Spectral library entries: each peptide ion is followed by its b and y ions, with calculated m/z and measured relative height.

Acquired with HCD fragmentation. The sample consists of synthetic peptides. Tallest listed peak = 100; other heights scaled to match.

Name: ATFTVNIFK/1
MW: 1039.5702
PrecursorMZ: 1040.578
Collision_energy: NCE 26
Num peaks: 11
294.1812 9 y2
407.2653 18 y3
421.2082 26 b4
520.2766 21 b5
521.3082 100 y4
620.3766 21 y5
634.3195 61 b6
721.4243 29 y6
747.4036 90 b7
868.4927 13 y7
894.4720 21 b8

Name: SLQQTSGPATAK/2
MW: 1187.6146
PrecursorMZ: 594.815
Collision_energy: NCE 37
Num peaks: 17
147.1128 23 y1
201.1234 51 b2
218.1499 38 y2
319.1976 42 y3
329.1819 20 b3
366.6980 2 y8++
390.2347 5 y4
457.2405 6 b4
487.2875 48 y5
544.3090 75 y6
558.2882 2 b5
631.3409 86 y7
732.3887 100 y8
799.3945 2 b8
860.4472 40 y9
971.4792 31 b10
988.5058 14 y10

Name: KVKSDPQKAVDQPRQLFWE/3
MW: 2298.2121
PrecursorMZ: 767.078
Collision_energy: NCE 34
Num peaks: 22
148.0604 68 y1
228.1707 42 b2
328.1923 10 b6++
334.1397 55 y2
356.2656 16 b3
491.7876 23 b9++
558.3246 100 b5
783.4359 32 b7
853.4708 10 b15++
871.4547 26 y14++
910.0129 29 b16++
911.5309 10 b8
972.4841 10 y16++
975.5047 77 y7
983.5471 71 b17++
1036.5316 16 y17++
1076.5867 13 b18++
1103.5632 42 y8
1196.6633 13 b11
1218.5902 42 y9
1317.6586 23 y10
1388.6957 23 y11

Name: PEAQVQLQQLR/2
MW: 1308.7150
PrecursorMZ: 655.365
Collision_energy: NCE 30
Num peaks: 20
175.1190 12 y1
227.1026 71 b2
288.2030 9 y2
298.1397 43 b3
416.2616 16 y3
426.1983 45 b4
442.7693 1 y7++
525.2667 22 b5
544.3202 33 y4
653.3253 9 b6
657.4042 40 y5
766.4094 5 b7
785.4628 100 y6
884.5312 81 y7
894.4680 3 b8
1012.5898 46 y8
1022.5266 2 b9
1083.6270 98 y9
1135.6106 1 b10
1212.6696 27 y10